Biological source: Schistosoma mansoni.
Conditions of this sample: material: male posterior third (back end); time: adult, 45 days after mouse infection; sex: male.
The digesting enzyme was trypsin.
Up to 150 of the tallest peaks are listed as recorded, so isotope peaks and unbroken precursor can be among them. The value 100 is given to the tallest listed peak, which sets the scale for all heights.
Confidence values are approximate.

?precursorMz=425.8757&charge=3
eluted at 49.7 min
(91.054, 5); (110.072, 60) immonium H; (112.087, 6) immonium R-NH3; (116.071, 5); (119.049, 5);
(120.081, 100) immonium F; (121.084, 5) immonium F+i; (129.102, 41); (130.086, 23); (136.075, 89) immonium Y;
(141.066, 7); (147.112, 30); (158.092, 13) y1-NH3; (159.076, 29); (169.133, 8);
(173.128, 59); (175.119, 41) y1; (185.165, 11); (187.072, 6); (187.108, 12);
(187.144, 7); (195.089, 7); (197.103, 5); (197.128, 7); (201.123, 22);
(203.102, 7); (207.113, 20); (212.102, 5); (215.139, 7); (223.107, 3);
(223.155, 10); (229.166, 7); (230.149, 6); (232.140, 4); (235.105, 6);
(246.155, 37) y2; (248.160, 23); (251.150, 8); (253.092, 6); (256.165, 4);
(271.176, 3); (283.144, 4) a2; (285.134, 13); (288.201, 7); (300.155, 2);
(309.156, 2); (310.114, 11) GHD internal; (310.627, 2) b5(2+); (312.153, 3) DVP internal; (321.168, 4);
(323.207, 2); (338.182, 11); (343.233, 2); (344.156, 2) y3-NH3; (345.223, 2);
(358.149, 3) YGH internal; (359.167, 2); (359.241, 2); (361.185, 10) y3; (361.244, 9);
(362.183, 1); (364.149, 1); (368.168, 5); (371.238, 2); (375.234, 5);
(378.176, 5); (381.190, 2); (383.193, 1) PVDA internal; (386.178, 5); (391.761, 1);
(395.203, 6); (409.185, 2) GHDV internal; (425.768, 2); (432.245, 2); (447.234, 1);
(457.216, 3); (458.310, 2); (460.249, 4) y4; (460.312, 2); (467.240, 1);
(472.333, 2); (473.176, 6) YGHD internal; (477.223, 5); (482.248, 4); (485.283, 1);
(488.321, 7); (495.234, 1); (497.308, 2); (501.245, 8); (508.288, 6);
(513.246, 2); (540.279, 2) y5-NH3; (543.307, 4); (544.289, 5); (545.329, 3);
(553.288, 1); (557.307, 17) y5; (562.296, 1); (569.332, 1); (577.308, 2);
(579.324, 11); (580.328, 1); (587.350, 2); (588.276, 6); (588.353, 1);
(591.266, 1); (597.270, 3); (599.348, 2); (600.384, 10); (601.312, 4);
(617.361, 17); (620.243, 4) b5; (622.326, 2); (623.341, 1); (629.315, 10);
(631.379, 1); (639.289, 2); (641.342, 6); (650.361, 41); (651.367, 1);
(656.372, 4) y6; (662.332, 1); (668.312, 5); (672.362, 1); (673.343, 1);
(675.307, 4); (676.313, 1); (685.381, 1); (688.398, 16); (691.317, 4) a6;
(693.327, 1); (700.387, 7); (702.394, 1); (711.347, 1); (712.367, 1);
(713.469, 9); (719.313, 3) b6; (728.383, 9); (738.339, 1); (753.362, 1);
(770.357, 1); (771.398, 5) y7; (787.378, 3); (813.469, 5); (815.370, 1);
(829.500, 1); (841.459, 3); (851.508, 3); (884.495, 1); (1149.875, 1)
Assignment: FYGHDVPVDAR (confidence 99%)
Molecular formula: C58H82N16O17
Calculated monoisotopic mass: 1274.6044 Da
Share of listed intensity explained: 37%
Bonds covered: 7 of 10
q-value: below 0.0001
Protein's organism: Schistosoma mansoni
Observed mass: 1274.605 Da